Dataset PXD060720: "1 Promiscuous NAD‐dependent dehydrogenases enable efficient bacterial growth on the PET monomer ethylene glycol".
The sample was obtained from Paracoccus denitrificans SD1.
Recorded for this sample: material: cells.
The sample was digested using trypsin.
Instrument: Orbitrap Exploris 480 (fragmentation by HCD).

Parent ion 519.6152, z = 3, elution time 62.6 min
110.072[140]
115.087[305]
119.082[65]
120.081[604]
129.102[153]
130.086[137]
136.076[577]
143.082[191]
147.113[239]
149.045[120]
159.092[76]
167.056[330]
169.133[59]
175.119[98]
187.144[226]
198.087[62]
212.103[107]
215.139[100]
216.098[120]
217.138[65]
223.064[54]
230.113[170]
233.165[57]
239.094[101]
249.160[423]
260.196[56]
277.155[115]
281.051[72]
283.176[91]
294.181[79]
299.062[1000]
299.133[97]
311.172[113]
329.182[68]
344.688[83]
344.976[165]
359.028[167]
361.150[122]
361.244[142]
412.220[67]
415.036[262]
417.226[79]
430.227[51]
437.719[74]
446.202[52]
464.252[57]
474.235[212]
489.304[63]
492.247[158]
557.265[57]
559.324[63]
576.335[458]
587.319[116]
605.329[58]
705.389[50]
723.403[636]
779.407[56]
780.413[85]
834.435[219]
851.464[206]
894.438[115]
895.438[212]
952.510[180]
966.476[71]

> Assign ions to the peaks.
y(1)+ +K = 147.11 | y(2)+ +I = 260.20 | y(3)+ +T = 361.24 | y(4)+ +Q = 489.30 | y(5)+ +S = 576.34 | y(6)+ +F = 723.40 | y(7)+ +Q = 851.46 | y(8)+ +T = 952.51 | b(2)+ +LY = 277.16 | b(5)+ +GGT = 492.25 | b(6)+ +I = 605.33 | b(8)+ +TQ = 834.44 | y(1)-H2O+ = 129.10 | y(1)-NH3+ = 130.09 | y(6)-H2O+ = 705.39 | y(7)-H2O++ = 417.23 | b(5)-H2O+ = 474.24 | b(6)-H2O+ = 587.32 | a(2)+ = 249.16 | a(5)+ = 464.25 | internal-TI-CO = 187.14 | internal-SQ-H2O = 198.09 | internal-TQ-H2O = 212.10 | internal-TI = 215.14 | internal-SQ = 216.10 | internal-TQ = 230.11 | internal-GGTI = 329.18 | internal-SQTI = 430.23 | Imm-F = 120.08 | Imm-Y = 136.08

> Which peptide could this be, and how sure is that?
LYGGTITQFSQTIK, firm, 99%

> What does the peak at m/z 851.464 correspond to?
mz=851.464; ion=y(7)+; description=the last 7 residues (QFSQTIK), charge 1+